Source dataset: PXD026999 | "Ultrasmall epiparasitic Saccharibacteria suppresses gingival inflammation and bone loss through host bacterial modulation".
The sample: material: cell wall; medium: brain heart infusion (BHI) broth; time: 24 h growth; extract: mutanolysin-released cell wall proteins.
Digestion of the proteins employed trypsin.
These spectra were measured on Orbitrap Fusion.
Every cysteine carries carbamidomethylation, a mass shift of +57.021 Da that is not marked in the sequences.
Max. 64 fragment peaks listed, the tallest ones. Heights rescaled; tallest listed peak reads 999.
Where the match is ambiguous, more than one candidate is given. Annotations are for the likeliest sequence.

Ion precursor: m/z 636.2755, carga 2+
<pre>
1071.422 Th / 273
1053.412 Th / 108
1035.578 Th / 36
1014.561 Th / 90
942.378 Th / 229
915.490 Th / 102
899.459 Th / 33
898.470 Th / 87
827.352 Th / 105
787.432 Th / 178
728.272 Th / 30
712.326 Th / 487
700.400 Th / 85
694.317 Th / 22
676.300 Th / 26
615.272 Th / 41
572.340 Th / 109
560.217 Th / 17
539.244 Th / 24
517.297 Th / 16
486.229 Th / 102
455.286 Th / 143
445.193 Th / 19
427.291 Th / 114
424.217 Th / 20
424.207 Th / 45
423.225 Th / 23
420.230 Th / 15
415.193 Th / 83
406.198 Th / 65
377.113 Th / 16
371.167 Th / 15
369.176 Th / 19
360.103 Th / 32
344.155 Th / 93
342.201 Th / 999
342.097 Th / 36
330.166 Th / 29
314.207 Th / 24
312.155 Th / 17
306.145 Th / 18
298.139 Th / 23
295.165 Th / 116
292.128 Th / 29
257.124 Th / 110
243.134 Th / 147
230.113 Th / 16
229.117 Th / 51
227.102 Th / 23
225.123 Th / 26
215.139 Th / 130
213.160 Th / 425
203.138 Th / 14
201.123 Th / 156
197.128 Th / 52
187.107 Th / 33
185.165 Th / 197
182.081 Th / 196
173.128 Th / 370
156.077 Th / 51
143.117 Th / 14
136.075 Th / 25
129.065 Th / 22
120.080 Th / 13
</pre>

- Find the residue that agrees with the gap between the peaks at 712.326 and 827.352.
  With a residue mass of 115.027, aspartate (D) matches the gap of 115.026.

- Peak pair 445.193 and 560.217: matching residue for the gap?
  They sit 115.024 apart, and that matches aspartate (D) (residue mass 115.027).

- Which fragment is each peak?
  156.077 is y1; 173.128 is a2; 201.123 is b2; 230.113 is int. AAS; 257.124 is y2; 298.139 is int. PEA; 312.155 is b3-H2O; 330.166 is b3; 344.155 is y3; 360.103 is int. EDD; 369.176 is int. PEAA; 415.193 is y4; 445.193 is b4; 486.229 is y5; 560.217 is b5; 615.272 is y6; 694.317 is y7-H2O; 712.326 is y7; 827.352 is y8; 942.378 is y9; 1053.412 is y10-H2O; 1071.422 is y10

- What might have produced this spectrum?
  {"SLEDDPEAASTH": "very strong"}

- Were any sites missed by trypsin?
  None were missed.

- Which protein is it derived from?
  TPM domain-containing protein (APY09_01230, A0A0V8RY64), residues 583 to 594; it is shared, with other genes numbering 1.